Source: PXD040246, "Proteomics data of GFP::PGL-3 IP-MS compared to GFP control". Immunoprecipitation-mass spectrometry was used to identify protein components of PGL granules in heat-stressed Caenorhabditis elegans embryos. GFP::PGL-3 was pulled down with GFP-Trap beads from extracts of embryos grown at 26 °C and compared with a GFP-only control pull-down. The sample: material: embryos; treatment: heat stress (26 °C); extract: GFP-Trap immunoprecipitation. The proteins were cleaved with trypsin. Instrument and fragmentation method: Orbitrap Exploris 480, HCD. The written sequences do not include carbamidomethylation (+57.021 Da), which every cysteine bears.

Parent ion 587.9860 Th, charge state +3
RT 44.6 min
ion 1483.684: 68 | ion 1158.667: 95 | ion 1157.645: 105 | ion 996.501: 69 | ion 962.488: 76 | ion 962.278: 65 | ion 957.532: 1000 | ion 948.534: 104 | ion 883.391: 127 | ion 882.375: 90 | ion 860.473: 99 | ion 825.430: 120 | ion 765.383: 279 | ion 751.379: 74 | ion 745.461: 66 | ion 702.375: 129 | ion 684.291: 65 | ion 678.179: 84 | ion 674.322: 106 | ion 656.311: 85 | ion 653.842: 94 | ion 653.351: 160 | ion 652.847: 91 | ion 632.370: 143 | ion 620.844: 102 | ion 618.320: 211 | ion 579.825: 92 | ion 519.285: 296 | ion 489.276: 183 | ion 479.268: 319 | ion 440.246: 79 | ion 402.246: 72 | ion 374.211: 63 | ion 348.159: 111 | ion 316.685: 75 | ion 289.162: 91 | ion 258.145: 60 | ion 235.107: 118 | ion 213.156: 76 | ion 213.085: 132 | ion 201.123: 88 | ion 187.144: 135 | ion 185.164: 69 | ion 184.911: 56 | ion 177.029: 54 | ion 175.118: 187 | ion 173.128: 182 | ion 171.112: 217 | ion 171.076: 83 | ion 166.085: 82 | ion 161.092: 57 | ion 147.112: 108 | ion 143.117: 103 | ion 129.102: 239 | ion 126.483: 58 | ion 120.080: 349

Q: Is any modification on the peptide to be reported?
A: Yes. To report: oxidation on M6.

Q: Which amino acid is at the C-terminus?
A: Arginine (R).

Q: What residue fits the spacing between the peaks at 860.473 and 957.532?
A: The spacing comes out at 97.059. That corresponds to proline (P), residue mass 97.053.

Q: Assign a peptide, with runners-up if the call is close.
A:
1. LGSTVM[Oxidation]SLPDLLESKR: confident, 99%

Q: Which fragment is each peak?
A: 175.118 y1 | 519.285 y4 | 632.370 y5 | 316.685 y5++ | 745.461 y6 | 860.473 y7 | 957.532 y8 | 479.268 y8++ | 1157.645 y10 | 652.847 y11++ | 702.375 y12++ | 171.112 b2 | 258.145 b3 | 620.844 y11-CH4SO++ | 440.246 b5-H2O | 143.117 a2 | 173.128 internal TV-CO | 201.123 internal TV | 213.085 internal PD | 348.159 internal TVM[Oxidation]

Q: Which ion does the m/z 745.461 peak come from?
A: The ion at m/z 745.461 is y6, corresponding to the last 6 residues (LLESKR), charge 1+.

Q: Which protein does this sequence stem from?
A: Sec1 family domain-containing protein 1 (sly-1, Q20364), residues 370 to 385.

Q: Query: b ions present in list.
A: b2 and b3.

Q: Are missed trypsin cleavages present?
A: 1, namely after K15.